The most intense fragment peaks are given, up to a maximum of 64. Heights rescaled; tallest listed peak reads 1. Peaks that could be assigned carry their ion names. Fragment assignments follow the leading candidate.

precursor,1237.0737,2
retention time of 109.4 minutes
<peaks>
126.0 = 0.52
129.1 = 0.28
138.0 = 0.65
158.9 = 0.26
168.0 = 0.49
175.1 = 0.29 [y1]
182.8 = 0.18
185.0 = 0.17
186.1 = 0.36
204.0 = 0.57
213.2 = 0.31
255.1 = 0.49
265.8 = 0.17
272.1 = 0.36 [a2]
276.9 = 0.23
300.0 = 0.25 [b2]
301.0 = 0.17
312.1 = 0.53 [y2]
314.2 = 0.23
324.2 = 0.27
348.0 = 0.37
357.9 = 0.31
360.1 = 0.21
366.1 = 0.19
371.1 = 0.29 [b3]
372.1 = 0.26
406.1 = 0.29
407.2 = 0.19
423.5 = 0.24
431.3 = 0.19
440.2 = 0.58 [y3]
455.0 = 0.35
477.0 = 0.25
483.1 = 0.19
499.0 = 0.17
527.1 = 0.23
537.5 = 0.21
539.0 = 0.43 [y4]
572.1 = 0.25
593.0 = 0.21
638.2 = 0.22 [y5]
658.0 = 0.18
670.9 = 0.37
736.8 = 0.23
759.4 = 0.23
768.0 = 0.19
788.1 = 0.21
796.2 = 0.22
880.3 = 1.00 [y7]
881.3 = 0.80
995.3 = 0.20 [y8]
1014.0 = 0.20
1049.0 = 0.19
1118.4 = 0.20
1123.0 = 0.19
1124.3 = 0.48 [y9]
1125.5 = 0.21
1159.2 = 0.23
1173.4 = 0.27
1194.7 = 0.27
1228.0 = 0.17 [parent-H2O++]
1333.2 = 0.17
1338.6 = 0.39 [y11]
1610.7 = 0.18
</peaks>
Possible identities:
1. WLAEM(ox)EM(ox)PDTLEDLEVVQHR | 99%
Elemental formula: C106H165N27O37S2
Calculated mass: 2472.1301 Da
Precursor error: +1.1 ppm
Intensity explained: 27%
Bonds covered: 11 of 19
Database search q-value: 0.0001
Source protein: Spectrin beta chain, erythrocytic (SPTB, P11277)
Residues: 870-889
Taxon: Homo sapiens
Order not shown by the fragments: W1-L2, E4-D9, T10-L11, L14-E15

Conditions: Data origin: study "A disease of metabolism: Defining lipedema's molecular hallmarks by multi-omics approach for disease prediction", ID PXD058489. The biological source of the sample is Homo sapiens. Sample details: run type: fraction series; material: subcutaneous adipose tissue; fraction: gel slice 1. Proteins were cut into peptides with trypsin. The mass spectrometer used for acquisition was Orbitrap Fusion Lumos. Fragment m/z values are accurate only to about 0.5.